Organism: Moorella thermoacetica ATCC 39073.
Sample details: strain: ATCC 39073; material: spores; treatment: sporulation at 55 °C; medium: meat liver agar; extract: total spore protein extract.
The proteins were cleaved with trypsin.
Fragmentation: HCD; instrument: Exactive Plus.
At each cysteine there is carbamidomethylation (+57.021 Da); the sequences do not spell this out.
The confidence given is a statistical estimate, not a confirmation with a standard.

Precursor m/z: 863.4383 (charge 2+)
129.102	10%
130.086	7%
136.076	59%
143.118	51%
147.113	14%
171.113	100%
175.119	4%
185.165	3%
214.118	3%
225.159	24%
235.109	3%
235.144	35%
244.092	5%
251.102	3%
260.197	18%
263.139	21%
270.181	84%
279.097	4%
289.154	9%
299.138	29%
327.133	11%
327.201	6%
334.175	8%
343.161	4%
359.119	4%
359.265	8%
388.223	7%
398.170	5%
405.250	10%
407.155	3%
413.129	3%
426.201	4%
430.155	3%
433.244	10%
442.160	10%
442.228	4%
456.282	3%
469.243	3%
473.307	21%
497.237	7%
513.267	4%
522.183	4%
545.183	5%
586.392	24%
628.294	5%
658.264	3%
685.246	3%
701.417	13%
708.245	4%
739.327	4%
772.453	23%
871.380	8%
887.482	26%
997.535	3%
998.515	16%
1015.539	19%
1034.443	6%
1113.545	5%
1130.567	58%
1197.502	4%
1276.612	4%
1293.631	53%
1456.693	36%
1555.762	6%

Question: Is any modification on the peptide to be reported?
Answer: No reportable modification.

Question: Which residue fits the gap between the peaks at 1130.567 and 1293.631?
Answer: The observed gap, 163.064, agrees with the residue mass of tyrosine (Y), 163.063.

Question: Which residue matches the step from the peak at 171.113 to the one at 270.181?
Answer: A residue mass of 99.068, that of valine (V), matches the observed gap of 99.068.

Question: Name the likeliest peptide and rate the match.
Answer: AVVYYDQDADLNVLK
Probability correct: 0.99

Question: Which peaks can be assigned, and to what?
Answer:
129.102: y1-H2O
130.086: y1-NH3
136.076: Y immonium
143.118: a2
147.113: y1
171.113: b2
214.118: int NV
235.144: int VY-CO
244.092: int DQ
251.102: int YD-CO
260.197: y2
263.139: int VY
270.181: b3
279.097: int YD
299.138: int YY-CO
327.133: int YY
327.201: int LNV
343.161: int DLN
359.119: int DQD
359.265: y3
405.250: a4
407.155: int YDQ
426.201: int VYY
430.155: int DQDA
433.244: b4
442.160: int YYD
442.228: int DLNV
456.282: y4-NH3
473.307: y4
522.183: int YDQD
586.392: y5
701.417: y6
772.453: y7
887.482: y8
997.535: y9-H2O
998.515: y9-NH3
1015.539: y9
1113.545: y10-NH3
1130.567: y10
1276.612: y11-NH3
1293.631: y11
1456.693: y12
1555.762: y13

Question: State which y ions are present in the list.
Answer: y1, y2, y3, y4, y5, y6, y7, y8, y9, y10, y11, y12 and y13.